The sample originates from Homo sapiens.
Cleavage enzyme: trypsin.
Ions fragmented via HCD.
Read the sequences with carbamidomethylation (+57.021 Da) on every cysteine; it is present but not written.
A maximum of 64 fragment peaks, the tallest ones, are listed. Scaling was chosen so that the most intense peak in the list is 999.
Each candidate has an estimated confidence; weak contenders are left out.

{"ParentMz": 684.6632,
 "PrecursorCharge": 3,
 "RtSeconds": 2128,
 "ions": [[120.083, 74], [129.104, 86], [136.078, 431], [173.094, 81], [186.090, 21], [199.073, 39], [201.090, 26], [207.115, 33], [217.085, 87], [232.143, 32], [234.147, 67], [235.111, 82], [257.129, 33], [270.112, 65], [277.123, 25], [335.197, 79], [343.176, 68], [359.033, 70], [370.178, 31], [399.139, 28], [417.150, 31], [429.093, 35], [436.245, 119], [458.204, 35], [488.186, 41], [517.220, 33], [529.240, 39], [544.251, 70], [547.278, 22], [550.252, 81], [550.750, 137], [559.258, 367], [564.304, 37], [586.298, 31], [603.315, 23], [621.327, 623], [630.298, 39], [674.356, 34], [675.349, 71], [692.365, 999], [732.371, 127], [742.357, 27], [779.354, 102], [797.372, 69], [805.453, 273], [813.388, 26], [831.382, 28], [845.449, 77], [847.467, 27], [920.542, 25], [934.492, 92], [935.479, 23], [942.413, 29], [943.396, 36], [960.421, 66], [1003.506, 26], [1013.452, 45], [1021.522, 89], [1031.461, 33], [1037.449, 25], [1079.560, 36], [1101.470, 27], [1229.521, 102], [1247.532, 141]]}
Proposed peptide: EASM[Oxidation]AKYYASEIAGQTTSK (prob. 99%)
Modifications: oxidation on M4 | Elemental formula: C87H138N22O33S | Precursor mass error: +7.8 ppm | Explained intensity: 72% | Measured neutral mass: 2050.968 Da
Identified fragments: 234.147 (y2) | 335.197 (y3) | 436.245 (y4) | 564.304 (y5) | 621.327 (y6) | 692.365 (y7) | 805.453 (y8) | 934.492 (y9) | 1021.522 (y10) | 201.090 (b2) | 960.421 (b8) | 1031.461 (b9) | 1247.532 (b11) | 129.104 (y1-H2O) | 547.278 (y5-NH3) | 603.315 (y6-H2O) | 674.356 (y7-H2O) | 1003.506 (y10-H2O) | 270.112 (b3-H2O) | 417.150 (b4-H2O) | 488.186 (b5-H2O) | 779.354 (b7-H2O) | 942.413 (b8-H2O) | 943.396 (b8-NH3) | 1013.452 (b9-H2O) | 1101.470 (b10-NH3) | 550.750 (b10-H2O++) | 1229.521 (b11-H2O) | 173.094 (a2) | 186.090 (GQ internal) | 199.073 (SE-H2O internal) | 207.115 (YA-CO internal) | 217.085 (SE internal) | 235.111 (YA internal) | 257.129 (AGQ internal) | 136.078 (imm(Y))